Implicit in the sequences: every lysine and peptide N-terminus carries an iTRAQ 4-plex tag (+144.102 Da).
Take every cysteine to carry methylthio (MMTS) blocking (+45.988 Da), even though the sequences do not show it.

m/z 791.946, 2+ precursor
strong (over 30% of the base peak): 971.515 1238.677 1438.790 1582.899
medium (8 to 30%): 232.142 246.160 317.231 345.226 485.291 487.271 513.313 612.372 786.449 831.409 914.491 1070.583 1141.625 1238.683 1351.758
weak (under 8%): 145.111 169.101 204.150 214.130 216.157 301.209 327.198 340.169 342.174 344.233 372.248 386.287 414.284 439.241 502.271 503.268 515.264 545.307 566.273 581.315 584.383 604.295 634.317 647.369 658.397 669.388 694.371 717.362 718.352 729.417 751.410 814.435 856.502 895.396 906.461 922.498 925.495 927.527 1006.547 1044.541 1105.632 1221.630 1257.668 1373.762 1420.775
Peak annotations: [(246.160, "y2+ +AR"), (545.307, "y5+ +GIE"), (658.397, "y6+ +I"), (729.417, "y7+ +A"), (786.449, "y8+ +G"), (914.491, "y9+ +Q"), (971.515, "y10+ +G"), (1070.583, "y11+ +V"), (1141.625, "y12+ +A"), (1238.683, "y13+ +P"), (1351.758, "y14+ +L"), (232.142, "b1+ +S"), (345.226, "b2+ +L"), (513.313, "b4+ +PA"), (612.372, "b5+ +V"), (204.150, "a1+"), (317.231, "a2+"), (414.284, "a3+"), (584.383, "a5+"), (1582.899, "parent+"), (342.174, "int VGQG")]
Proposed peptide: SLPAVGQGAIGIEAR
Assignment confidence: 99%
Chemical formula: C66[13C]3H119N20[15N]O21; Calculated monoisotopic mass: 1581.8960 Da; Explained intensity: 47%; Cleavages seen: 11 of 14; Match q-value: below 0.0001; From protein: Porphobilinogen deaminase (hemC, B5ERN6); Organism: Acidithiobacillus ferrooxidans; Measured neutral mass: 1581.877 Da; Stretches of unproven order: G11-E13, A14-R15

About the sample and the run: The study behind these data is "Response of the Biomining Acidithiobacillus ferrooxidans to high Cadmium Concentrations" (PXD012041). The sample is from Acidithiobacillus ferrooxidans ATCC 53993. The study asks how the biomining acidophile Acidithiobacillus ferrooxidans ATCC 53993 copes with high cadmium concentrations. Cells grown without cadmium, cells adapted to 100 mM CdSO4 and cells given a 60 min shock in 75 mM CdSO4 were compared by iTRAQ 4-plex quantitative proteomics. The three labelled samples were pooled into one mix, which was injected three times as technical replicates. Sample details: strain: ATCC 53993; material: cells; itraq mix: control (114), adapted to 100 mM CdSO4 (115), 60 min shock in 75 mM CdSO4 (116). Cleaved with trypsin. Source instrument: TripleTOF 5600.